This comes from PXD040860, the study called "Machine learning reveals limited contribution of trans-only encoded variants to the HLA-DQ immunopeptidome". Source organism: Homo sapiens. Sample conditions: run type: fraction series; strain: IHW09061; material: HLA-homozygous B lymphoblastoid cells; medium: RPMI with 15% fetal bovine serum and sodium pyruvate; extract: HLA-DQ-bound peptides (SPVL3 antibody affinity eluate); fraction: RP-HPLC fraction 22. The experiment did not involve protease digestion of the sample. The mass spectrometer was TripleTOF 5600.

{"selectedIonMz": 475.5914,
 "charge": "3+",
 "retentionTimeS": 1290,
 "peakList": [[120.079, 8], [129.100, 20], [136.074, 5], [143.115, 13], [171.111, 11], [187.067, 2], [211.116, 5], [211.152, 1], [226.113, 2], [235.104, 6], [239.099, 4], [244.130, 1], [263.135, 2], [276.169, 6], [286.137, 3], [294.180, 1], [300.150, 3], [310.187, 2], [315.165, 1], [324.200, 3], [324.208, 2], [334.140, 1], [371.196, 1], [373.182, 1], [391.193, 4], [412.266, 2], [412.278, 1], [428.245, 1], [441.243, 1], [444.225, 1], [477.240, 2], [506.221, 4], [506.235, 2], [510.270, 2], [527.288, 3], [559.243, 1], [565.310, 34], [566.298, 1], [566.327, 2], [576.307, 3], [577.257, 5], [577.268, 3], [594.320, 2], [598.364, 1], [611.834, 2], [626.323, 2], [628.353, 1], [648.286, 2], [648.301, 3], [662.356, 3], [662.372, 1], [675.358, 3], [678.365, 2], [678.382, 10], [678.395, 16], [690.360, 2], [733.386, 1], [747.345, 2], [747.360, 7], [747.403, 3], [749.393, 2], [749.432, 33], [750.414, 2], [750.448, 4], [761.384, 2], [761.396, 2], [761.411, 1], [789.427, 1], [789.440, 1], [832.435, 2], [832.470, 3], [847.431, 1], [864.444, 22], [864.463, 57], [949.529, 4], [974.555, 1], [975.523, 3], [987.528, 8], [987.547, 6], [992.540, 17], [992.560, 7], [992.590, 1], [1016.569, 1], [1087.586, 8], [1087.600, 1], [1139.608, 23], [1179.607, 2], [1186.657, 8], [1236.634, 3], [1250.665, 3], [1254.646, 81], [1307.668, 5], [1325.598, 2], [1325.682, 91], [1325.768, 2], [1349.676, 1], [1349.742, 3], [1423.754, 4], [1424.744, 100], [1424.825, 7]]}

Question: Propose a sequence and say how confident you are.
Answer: VADFKDALARVYG, 0.99

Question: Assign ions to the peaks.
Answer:
prec+ 1424.74
y12+ 1325.68
y11+ 1254.65
y8+ 864.46
y5+ 565.31
y7+ 749.43
y10+ 1139.61
y6+ 678.40
a2+ 143.12
b2+ 171.11
imm(F) 120.08
b10+ 1087.59
b11+ 1186.66
b7+ 747.36
y9+ 992.56
int FK 276.17
imm(Y) 136.07
y12-H2O+ 1307.67
int DFK 391.19
int DFKD 506.22
y7+ iso1 750.45
y2+ 239.10
int DAL 300.15
b3+ 286.14
b12++ 675.36
b12+ 1349.74
y9-NH3+ 975.52
y11-H2O+ 1236.63
y4-NH3+ 477.24
int AD 187.07
int VY 263.14
int ALAR 412.27
int DALA 371.20
int KD 244.13
int KDA 315.17
int ADF 334.14
int KDAL 428.25
y8-NH3+ 847.43
y9-H2O+ 974.56

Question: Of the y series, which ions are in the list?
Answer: y2, y5, y6, y7, y8, y9, y10, y11 and y12.

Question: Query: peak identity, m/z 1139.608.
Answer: m/z 1139.608 represents y10+, namely the last 10 residues (FKDALARVYG), charge 1+.

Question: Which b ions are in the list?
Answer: b2, b3, b7, b10, b11 and b12.